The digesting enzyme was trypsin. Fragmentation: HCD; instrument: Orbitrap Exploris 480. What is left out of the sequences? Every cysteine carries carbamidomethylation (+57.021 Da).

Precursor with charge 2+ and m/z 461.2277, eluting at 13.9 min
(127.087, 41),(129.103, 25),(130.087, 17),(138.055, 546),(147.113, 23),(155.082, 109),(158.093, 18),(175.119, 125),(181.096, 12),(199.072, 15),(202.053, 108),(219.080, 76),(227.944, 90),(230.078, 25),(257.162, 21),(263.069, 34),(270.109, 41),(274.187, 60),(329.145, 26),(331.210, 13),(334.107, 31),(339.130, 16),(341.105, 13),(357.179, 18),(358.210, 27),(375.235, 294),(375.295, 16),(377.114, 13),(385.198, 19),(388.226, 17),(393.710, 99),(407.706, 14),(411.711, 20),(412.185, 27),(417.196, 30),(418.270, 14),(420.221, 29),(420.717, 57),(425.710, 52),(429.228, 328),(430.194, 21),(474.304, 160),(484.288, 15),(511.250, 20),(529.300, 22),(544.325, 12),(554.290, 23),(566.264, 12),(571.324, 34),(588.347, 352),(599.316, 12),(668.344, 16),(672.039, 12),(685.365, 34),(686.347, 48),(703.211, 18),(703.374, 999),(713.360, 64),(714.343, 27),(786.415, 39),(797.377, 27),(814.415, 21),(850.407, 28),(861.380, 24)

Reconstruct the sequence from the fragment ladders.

Precursor record: m/z 461.2277 | charge 2+ | neutral mass 920.441 Da.

The y ladder begins at 19.018 (water plus a proton) and is read from the C-terminus:
y1 175.119: +156.101 = R
y2 274.187: +99.068 = V
y3 375.235: +101.048 = T
y4 474.304: +99.069 = V
y5 588.347: +114.043 = N
y6 703.374: +115.027 = D
y7 850.407: +147.033 = M(+15.99)
The last y ion falls 71.04 short of MH+, which corresponds to A

b series (read from the N-terminus; start 1.007, a proton):
b2 219.080: +218.073 = a mass that would fit A + M(+15.99), or M + S
b3 334.107: +115.027 = D

Record: peptide AM[Oxidation]DNVTVR, matched; mass 920.439 Da, calculated.

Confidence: 0.99
Assignments:
175.119 → y(1)
274.187 → y(2)
375.235 → y(3)
474.304 → y(4)
588.347 → y(5)
703.374 → y(6)
850.407 → y(7)
425.710 → y(7)²⁺
219.080 → b(2)
334.107 → b(3)
158.093 → y(1)-NH3
257.162 → y(2)-NH3
358.210 → y(3)-NH3
571.324 → y(5)-NH3
685.365 → y(6)-H2O
686.347 → y(6)-NH3
786.415 → y(7)-CH4SO
393.710 → y(7)-CH4SO²⁺
417.196 → y(7)-NH3²⁺
155.082 → b(2)-CH4SO
270.109 → b(3)-CH4SO
429.228 → precursor-CH4SO²⁺
230.078 → internal DN
263.069 → internal M[Oxidation]D
329.145 → internal DNV
377.114 → internal M[Oxidation]DN
430.194 → internal DNVT